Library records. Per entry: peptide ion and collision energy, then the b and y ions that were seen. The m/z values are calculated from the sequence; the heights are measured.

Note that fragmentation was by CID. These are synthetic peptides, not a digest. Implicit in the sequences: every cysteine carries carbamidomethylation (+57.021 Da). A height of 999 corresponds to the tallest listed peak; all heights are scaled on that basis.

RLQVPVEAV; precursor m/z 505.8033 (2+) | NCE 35
189.123 ... 100 y2
249.163 ... 1 b4(2+)
270.192 ... 3 b2
297.690 ... 11 b5(2+)
318.166 ... 77 y3
347.224 ... 11 b6(2+)
398.251 ... 55 b3
411.745 ... 190 b7(2+)
417.234 ... 4 y4
447.264 ... 999 b8(2+)
497.319 ... 595 b4
514.287 ... 265 y5
594.372 ... 4 b5
613.356 ... 27 y6
693.441 ... 125 b6
741.414 ... 3 y7
822.483 ... 256 b7
854.498 ... 1 y8
893.520 ... 157 b8

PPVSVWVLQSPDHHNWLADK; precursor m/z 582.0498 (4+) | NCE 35
167.092 ... 7 y3(2+)
195.113 ... 6 b2
262.140 ... 9 y2
294.181 ... 42 b3
295.152 ... 11 y7(3+)
379.181 ... 8 y9(3+)
381.213 ... 25 b4
411.532 ... 18 y10(3+)
440.542 ... 121 y11(3+)
442.225 ... 23 y7(2+)
446.261 ... 48 y4
480.282 ... 157 b5
483.229 ... 67 y12(3+)
510.754 ... 91 y8(2+)
520.923 ... 352 y13(3+)
527.272 ... 73 b14(3+)
553.946 ... 120 y14(3+)
565.286 ... 89 b15(3+)
568.268 ... 72 y9(2+)
615.973 ... 56 y15(3+)
616.794 ... 206 y10(2+)
627.313 ... 50 b16(3+)
632.340 ... 29 y5
648.995 ... 23 y16(3+)
660.310 ... 844 y11(2+)
665.008 ... 41 b17(3+)
666.361 ... 404 b6
688.687 ... 35 b18(3+)
711.029 ... 15 y18(3+)
724.339 ... 779 y12(2+)
727.029 ... 209 b19(3+)
743.380 ... 93 y19(3+)
746.383 ... 34 y6
765.429 ... 812 b7
780.881 ... 999 y13(2+)
790.404 ... 30 b14(2+)
830.416 ... 230 y14(2+)
847.426 ... 11 b15(2+)
878.513 ... 108 b8
883.442 ... 16 y7
923.455 ... 21 y15(2+)
940.466 ... 2 b16(2+)
997.008 ... 3 b17(2+)
1006.572 ... 17 b9
1016.505 ... 7 y17(2+)
1020.501 ... 16 y8
1032.526 ... 3 b18(2+)
1066.040 ... 3 y18(2+)
1093.604 ... 5 b10
1190.657 ... 1 b11
1232.581 ... 2 y10
1319.613 ... 2 y11

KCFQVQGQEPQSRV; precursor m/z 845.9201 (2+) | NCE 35
274.187 ... 8 y2
289.133 ... 31 b2
361.219 ... 47 y3
422.220 ... 1 y7(2+)
436.201 ... 134 b3
489.278 ... 22 y4
553.258 ... 13 b9(2+)
564.260 ... 25 b4
564.294 ... 25 y10(2+)
586.331 ... 999 y5
628.323 ... 14 y11(2+)
663.328 ... 185 b5
701.857 ... 15 y12(2+)
709.330 ... 7 b12(2+)
715.373 ... 287 y6
781.873 ... 132 y13(2+)
787.381 ... 261 b13(2+)
791.387 ... 213 b6
848.408 ... 12 b7
900.453 ... 758 y8
976.467 ... 121 b8
1028.512 ... 684 y9
1105.510 ... 472 b9
1127.580 ... 421 y10
1202.562 ... 13 b10
1255.639 ... 160 y11
1330.621 ... 48 b11
1402.707 ... 254 y12
1417.653 ... 17 b12
1562.738 ... 126 y13
1573.754 ... 4 b13

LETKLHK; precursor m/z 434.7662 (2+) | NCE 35
147.113 ... 313 y1
236.642 ... 30 b4(2+)
243.134 ... 872 b2
263.179 ... 56 y4(2+)
284.172 ... 518 y2
293.184 ... 96 b5(2+)
313.703 ... 418 y5(2+)
344.182 ... 189 b3
378.224 ... 408 y6(2+)
397.256 ... 241 y3
472.277 ... 49 b4
525.351 ... 330 y4
585.361 ... 126 b5
626.398 ... 999 y5
722.420 ... 537 b6
755.441 ... 49 y6